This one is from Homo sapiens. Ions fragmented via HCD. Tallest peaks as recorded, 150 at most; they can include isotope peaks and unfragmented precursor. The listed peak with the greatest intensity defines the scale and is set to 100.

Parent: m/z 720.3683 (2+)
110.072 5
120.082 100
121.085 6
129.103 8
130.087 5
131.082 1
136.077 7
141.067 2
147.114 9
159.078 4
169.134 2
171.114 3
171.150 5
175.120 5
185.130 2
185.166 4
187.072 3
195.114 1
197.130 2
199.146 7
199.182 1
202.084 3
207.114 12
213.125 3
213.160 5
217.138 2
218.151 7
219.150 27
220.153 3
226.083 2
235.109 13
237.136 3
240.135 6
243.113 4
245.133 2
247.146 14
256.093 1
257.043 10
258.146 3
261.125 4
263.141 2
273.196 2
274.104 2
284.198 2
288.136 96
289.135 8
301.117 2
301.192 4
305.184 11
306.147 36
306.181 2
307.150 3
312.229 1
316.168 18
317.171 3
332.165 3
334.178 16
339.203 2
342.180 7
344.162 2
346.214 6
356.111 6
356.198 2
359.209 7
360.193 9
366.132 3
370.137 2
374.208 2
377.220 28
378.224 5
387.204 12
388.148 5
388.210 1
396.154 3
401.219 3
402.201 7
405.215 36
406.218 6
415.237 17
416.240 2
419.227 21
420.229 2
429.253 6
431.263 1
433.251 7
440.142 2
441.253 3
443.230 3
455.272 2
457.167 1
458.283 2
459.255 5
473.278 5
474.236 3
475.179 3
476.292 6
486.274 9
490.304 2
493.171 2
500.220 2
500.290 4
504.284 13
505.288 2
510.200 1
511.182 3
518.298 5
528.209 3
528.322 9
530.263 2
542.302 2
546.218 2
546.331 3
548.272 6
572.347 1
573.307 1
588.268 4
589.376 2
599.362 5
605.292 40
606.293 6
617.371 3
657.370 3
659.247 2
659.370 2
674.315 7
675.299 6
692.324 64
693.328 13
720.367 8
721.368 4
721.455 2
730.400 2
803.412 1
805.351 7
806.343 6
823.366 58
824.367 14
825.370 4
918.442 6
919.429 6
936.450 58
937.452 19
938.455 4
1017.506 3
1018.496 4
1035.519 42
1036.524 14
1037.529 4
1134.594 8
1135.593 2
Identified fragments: 147.114 y1 | 218.151 y2 | 305.184 y3 | 419.227 y4 | 548.272 y5 | 605.292 y6 | 692.324 y7 | 823.366 y8 | 936.450 y9 | 1035.519 y10 | 1134.594 y11 | 159.078 b2 | 306.147 b3 | 405.215 b4 | 504.284 b5 | 617.371 b6 | 129.103 y1-H2O | 130.087 y1-NH3 | 401.219 y4-H2O | 402.201 y4-NH3 | 530.263 y5-H2O | 588.268 y6-NH3 | 674.315 y7-H2O | 675.299 y7-NH3 | 805.351 y8-H2O | 806.343 y8-NH3 | 918.442 y9-H2O | 919.429 y9-NH3 | 1017.506 y10-H2O | 1018.496 y10-NH3 | 141.067 b2-H2O | 288.136 b3-H2O | 387.204 b4-H2O | 486.274 b5-H2O | 599.362 b6-H2O | 730.400 b7-H2O | 131.082 a2 | 377.220 a4 | 476.292 a5 | 589.376 a6 | 720.367 p++ | 171.150 int VV-CO | 185.166 int VL-CO | 187.072 int GE | 199.146 int VV | 202.084 int NS | 207.114 int SF-CO | 213.160 int VL | 217.138 int LM-CO | 219.150 int FV-CO | 235.109 int SF | 245.133 int LM | 247.146 int FV | 256.093 int SGE-H2O | 274.104 int SGE | 301.117 int GEN | 312.229 int VVL | 316.168 int SFV-H2O | 332.165 int LMS | 334.178 int SFV | 346.214 int FVV | 388.148 int SGEN | 120.082 Imm-F | 121.085 Imm-F isotope | 220.153 int FV-CO isotope | 307.150 b3 isotope | 317.171 int SFV-H2O isotope | 378.224 a4 isotope | 388.210 b4-H2O isotope | 406.218 b4 isotope | 420.229 y4 isotope | 505.288 b5 isotope | 606.293 y6 isotope | 693.328 y7 isotope | 824.367 y8 isotope | 825.370 y8 2nd isotope | 937.452 y9 isotope | 938.455 y9 2nd isotope | 1036.524 y10 isotope | 1037.529 y10 2nd isotope | 1135.593 y11 isotope
Assignment: ASFVVLMSGENSAK (confidence 0.99)
Monoisotopic mass: 1438.7126 Da; Mass error: +6.5 ppm; Explained intensity: 80%; Backbone bonds with an ion: 12 of 13; Protein match: Aminopeptidase O (AOPEP, Q8N6M6); Protein positions: 302-315; Observed mass: 1438.722 Da